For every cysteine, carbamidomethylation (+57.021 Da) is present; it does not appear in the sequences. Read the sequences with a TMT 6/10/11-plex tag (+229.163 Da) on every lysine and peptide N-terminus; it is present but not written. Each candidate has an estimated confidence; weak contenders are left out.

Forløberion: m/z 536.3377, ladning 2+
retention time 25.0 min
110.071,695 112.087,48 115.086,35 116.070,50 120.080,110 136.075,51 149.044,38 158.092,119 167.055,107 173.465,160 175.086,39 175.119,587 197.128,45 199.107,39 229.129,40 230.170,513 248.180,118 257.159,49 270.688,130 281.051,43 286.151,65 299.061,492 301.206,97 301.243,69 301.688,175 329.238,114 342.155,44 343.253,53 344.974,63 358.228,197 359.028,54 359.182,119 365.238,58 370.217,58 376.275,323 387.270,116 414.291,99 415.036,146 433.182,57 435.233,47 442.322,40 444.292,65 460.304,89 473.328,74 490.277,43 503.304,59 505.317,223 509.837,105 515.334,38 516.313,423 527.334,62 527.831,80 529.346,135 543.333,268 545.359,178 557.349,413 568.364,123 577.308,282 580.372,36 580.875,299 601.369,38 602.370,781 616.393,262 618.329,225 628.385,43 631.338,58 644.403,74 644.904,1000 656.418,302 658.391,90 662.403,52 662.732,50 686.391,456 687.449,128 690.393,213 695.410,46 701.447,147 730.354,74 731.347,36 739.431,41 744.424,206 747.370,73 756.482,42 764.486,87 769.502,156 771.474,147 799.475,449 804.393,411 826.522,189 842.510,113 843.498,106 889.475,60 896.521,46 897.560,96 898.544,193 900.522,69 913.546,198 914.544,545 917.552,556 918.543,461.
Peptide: ALELLGAR - 99%
Modified residues: only the fixed ones
Molecular formula: C45[13C]4H87N12[15N]O13
Mass error: -3.9 ppm
Bond coverage: 7 of 7
Species: Chaetomium thermophilum
Order taken from the database: none
Identified fragments: 175.119: y1 +R | 529.346: y5 | 658.391: y6 +E | 771.474: y7 +L | 301.206: b1 +A | 414.291: b2 +L | 543.333: b3 +E | 656.418: b4 +L | 769.502: b5 +L | 826.522: b6 +G | 897.560: b7 +A | 158.092: y1-NH3 | 229.129: y2-NH3 | 286.151: y3-NH3 | 515.334: a3 | 527.334: prec-H2O++ | 527.831: prec-NH3++ | 112.087: imm(R-NH3) | 230.170: cleaved tag
Probably mixed in: VLDELVR, charge 2, m/z 536.83; its peaks: 387.270: y3 | 442.322: b2 | 516.313: y4 | 557.349: b3 | 631.338: y5 | 686.391: b4 | 744.424: y6 | 799.475: b5 | 898.544: b6

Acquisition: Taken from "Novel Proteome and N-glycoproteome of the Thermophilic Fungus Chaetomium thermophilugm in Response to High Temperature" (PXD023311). Organism: Thermochaetoides thermophila. Recorded for this sample: strain: CGMCC 3.17990; material: mycelium; medium: CCM medium; time: 3 days growth; temperature: 30, 50 and 55 °C mixed in one TMT set; fraction: 17. The peptides come from proteins digested with trypsin. Which instrument and fragmentation? Q Exactive Plus and HCD.